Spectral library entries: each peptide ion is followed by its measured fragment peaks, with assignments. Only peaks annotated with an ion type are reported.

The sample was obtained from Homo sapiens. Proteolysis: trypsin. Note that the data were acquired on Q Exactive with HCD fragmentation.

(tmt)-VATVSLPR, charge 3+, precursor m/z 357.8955
  157.11: 1 = y1-H2O
  158.09: 9 = y1-NH3
  173.13: 24 = TV-CO internal
  175.12: 37 = y1
  201.12: 2 = TV internal
  230.17: 33 = cleaved tag
  254.16: 3 = y2-H2O
  255.14: 53 = y2-NH3
  272.17: 59 = y2
  301.24: 23 = a1
  329.24: 56 = b1
  368.23: 2 = y3-NH3
  372.28: 10 = a2
  385.26: 11 = y3
  400.28: 82 = b2
  454.28: 2 = y4-H2O
  472.29: 100 = y4
  473.33: 17 = a3
  483.31: 44 = b3-H2O
  501.32: 74 = b3
  553.35: 1 = y5-H2O
  571.36: 9 = y5
  572.40: 2 = a4
  582.38: 3 = b4-H2O
  600.39: 8 = b4
  669.41: 7 = b5-H2O
  687.42: 4 = b5
Conf.: firm, 99%

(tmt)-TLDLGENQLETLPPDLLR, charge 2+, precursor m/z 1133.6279
  158.09: 5 = y1-NH3
  175.12: 28 = y1
  213.09: 6 = PD internal
  230.17: 31 = cleaved tag
  303.22: 10 = a1
  310.14: 7 = PPD internal
  326.17: 6 = PDL internal
  331.22: 27 = b1
  401.29: 62 = y3
  416.31: 7 = a2
  423.22: 7 = LPPD internal
  426.29: 2 = b2-H2O
  444.30: 18 = b2
  536.31: 9 = PPDLL internal
  559.33: 100 = b3
  596.34: 4 = y5-NH3
  613.37: 9 = y5
  672.41: 17 = b4
  693.39: 14 = y6-NH3
  710.42: 57 = y6
  729.44: 12 = b5
  823.51: 10 = y7
  830.48: 7 = a6
  858.48: 18 = b6
  924.55: 17 = y8
  972.52: 7 = b7
  1053.60: 7 = y9
  1072.58: 6 = a8
  1100.58: 21 = b8
  1125.12: 7 = precursor-NH3++
  1166.68: 6 = y10
  1167.68: 6 = y10 isotope
  1213.66: 7 = b9
  1342.71: 13 = b10
  1408.77: 8 = y12
  1409.79: 8 = y12 isotope
  1425.74: 7 = b11-H2O
  1443.77: 8 = b11
  1538.83: 5 = b12-H2O
  1556.84: 6 = b12
  1594.85: 13 = y14
  1707.93: 19 = y15
  1822.96: 6 = y16
Conf.: firm, 99%

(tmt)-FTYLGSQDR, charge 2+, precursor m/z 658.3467
  120.08: 8 = F immonium
  136.08: 10 = Y immonium
  158.09: 19 = y1-NH3
  175.12: 81 = y1
  216.10: 3 = SQ internal
  230.17: 100 = cleaved tag
  237.12: 7 = TY-CO internal
  265.12: 5 = TY internal
  273.12: 12 = y2-NH3
  290.15: 3 = y2
  349.24: 18 = a1
  377.24: 24 = b1
  388.15: 5 = GSQD internal
  450.29: 8 = a2
  460.28: 2 = b2-H2O
  478.29: 34 = b2
  545.23: 6 = y5-NH3
  562.26: 14 = y5
  613.36: 13 = a3
  641.35: 39 = b3
  675.34: 7 = y6
  726.44: 6 = a4
  754.43: 17 = b4
  811.46: 19 = b5
  838.41: 8 = y7
  898.49: 7 = b6
  939.45: 17 = y8
Conf.: firm, 99%

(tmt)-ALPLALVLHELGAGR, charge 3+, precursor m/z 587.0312
  158.09: 6 = y1-NH3
  175.12: 9 = y1
  183.15: 2 = LP-CO internal
  211.14: 3 = LP internal
  215.11: 5 = y2-NH3
  223.16: 3 = LH-CO internal
  230.17: 7 = cleaved tag
  232.14: 2 = y2
  239.11: 5 = HE-CO internal
  249.10: 4 = HE-H2O internal
  251.15: 10 = LH internal
  267.11: 14 = HE internal
  273.21: 5 = a1
  282.18: 6 = PLA internal
  286.15: 3 = y3-NH3
  301.21: 21 = b1
  303.18: 2 = y3
  343.17: 5 = y4-NH3
  350.22: 2 = VLH internal
  360.20: 16 = y4
  362.18: 7 = LHE-H2O internal
  370.20: 19 = y7++
  380.19: 11 = LHE internal
  386.30: 7 = a2
  395.27: 5 = LPLA internal
  414.29: 66 = b2
  426.74: 4 = y8++
  456.26: 3 = y5-NH3
  473.28: 41 = y5
  511.35: 5 = b3
  584.32: 6 = y6-H2O
  596.44: 7 = a4
  602.33: 43 = y6
  624.43: 50 = b4
  643.90: 2 = b10++
  667.47: 10 = a5
  695.47: 100 = b5
  722.36: 4 = y7-NH3
  739.39: 52 = y7
  780.56: 5 = a6
  808.55: 53 = b6
  835.45: 2 = y8-NH3
  852.47: 34 = y8
  879.63: 2 = a7
  907.62: 17 = b7
  951.54: 15 = y9
  1020.71: 7 = b8
  1064.62: 5 = y10
  1135.66: 4 = y11
Conf.: firm, 99%

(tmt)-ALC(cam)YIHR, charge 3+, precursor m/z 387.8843
  133.04: 25 = C(cam) immonium
  136.08: 69 = Y immonium
  156.59: 5 = y2++
  157.11: 8 = y1-H2O
  158.09: 23 = y1-NH3
  175.12: 100 = y1
  230.17: 64 = cleaved tag
  273.21: 40 = a1
  294.17: 8 = y2-H2O
  295.15: 18 = y2-NH3
  301.21: 81 = b1
  312.18: 54 = y2
  408.24: 4 = y3-NH3
  414.29: 80 = b2
  425.26: 37 = y3
  546.33: 26 = a3
  574.32: 49 = b3
  588.33: 18 = y4
Conf.: firm, 99%

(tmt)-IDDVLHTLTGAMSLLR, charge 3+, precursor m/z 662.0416
  158.09: 2 = y1-NH3
  175.12: 19 = y1
  187.14: 2 = TL-CO internal
  197.13: 2 = TL-H2O internal
  215.14: 2 = TL internal
  221.10: 7 = HT-H2O internal
  230.11: 3 = TGA internal
  230.17: 16 = cleaved tag
  239.11: 8 = HT internal
  251.15: 3 = LH internal
  271.18: 3 = y2-NH3
  315.26: 2 = a1
  332.16: 2 = MSL internal
  343.26: 8 = b1
  401.29: 2 = y3
  458.28: 12 = b2
  461.76: 13 = b6++
  488.32: 2 = y4
  503.28: 22 = b7-H2O++
  512.29: 13 = b7++
  573.31: 100 = b3
  591.32: 8 = y11-H2O++
  610.35: 2 = b9-H2O++
  619.36: 5 = y5
  638.86: 6 = b10-H2O++
  644.38: 5 = a4
  647.87: 5 = b10++
  656.04: 6 = precursor-H2O+++
  672.38: 69 = b4
  683.38: 5 = b11++
  690.40: 5 = y6
  747.42: 29 = y7
  757.47: 14 = a5
  785.46: 93 = b5
  830.45: 2 = y8-H2O
  848.47: 49 = y8
  961.55: 30 = y9
  1044.59: 4 = y10-H2O
  1062.60: 37 = y10
  1199.66: 5 = y11
Conf.: firm, 99%